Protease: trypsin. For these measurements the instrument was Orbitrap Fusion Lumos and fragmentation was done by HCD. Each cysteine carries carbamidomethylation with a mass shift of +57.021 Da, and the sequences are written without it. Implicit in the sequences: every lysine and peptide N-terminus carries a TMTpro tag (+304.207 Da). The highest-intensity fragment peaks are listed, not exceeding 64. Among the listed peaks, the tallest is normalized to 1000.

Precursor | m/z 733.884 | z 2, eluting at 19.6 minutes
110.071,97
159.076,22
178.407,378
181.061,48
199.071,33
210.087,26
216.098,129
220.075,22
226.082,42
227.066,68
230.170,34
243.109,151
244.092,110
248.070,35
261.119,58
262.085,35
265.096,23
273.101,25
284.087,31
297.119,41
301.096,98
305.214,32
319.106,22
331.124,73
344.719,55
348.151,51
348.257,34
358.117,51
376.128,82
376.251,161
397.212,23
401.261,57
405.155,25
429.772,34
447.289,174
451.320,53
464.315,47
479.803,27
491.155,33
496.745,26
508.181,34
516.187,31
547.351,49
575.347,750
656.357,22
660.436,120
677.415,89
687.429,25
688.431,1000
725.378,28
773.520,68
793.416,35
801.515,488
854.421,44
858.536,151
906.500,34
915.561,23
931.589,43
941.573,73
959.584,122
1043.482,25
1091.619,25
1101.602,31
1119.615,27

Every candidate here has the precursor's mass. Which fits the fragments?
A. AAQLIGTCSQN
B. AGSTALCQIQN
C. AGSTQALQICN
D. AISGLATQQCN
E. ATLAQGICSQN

Choice A, AAQLIGTCSQN. Compare the matched b and y ions: 11 for A, 2 for B, 1 for C, 1 for D and 6 for E.

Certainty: 0.99
Ions assigned: y2 at 261.119, y3 at 348.151, y4 at 508.181, b1 at 376.251, b2 at 447.289, b3 at 575.347, b4 at 688.431, b5 at 801.515, b6 at 858.536, b7 at 959.584, b8 at 1119.615, y2-H2O at 243.109, y2-NH3 at 244.092, y3-NH3 at 331.124, y4-NH3 at 491.155, b7-H2O at 941.573, b8-H2O at 1101.602, a1 at 348.257, a3 at 547.351, a4 at 660.436, a5 at 773.520, a7 at 931.589, a8 at 1091.619, internal-GT at 159.076, internal-SQ at 216.098, internal-CS-CO at 220.075, internal-CS at 248.070, internal-TC at 262.085, internal-GTC-H2O at 301.096, internal-GTC at 319.106, internal-CSQ-H2O at 358.117, internal-CSQ at 376.128, whole tag at 305.214